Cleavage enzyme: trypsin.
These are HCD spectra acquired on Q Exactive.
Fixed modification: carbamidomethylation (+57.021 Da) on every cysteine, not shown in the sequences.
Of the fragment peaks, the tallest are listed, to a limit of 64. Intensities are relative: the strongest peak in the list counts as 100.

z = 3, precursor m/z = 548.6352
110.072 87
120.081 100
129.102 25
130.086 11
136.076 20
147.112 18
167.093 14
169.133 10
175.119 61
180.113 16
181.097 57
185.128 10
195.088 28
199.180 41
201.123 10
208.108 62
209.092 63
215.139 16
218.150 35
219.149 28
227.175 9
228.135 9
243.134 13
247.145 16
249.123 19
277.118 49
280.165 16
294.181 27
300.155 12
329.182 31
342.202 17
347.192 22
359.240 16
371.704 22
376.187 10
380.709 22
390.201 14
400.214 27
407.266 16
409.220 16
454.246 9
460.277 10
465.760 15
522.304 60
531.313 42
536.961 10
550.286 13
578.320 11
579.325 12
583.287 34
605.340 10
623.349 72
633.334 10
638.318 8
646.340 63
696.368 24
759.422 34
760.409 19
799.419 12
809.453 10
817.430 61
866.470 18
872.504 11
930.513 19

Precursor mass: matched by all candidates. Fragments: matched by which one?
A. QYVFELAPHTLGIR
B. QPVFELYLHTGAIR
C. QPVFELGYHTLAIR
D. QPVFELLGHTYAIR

D

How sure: almost certain, 99%
Fragment assignments: 110.07 [H immonium]; 120.08 [F immonium]; 136.08 [Y immonium]; 167.09 [internal GH-CO]; 175.12 [y1]; 185.13 [internal AI]; 195.09 [internal GH]; 199.18 [internal LL-CO]; 208.11 [b2-H2O]; 209.09 [b2-NH3]; 215.14 [internal EL-CO]; 219.15 [internal VF-CO]; 227.18 [internal LL]; 243.13 [internal EL]; 247.15 [internal VF]; 249.12 [internal FE-CO]; 277.12 [internal FE]; 359.24 [y3]; 371.70 [y6-H2O 2+]; 376.19 [internal VFE]; 380.71 [y6 2+]; 390.20 [internal FEL]; 400.21 [y7-H2O 2+]; 409.22 [y7 2+]; 454.25 [b4-H2O]; 465.76 [y8 2+]; 522.30 [y4]; 583.29 [b5-H2O]; 605.34 [y5-H2O]; 623.35 [y5]; 696.37 [b6-H2O]; 760.41 [y6]; 799.42 [y7-H2O]; 809.45 [b7-H2O]; 817.43 [y7]; 866.47 [b8-H2O]; 930.51 [y8]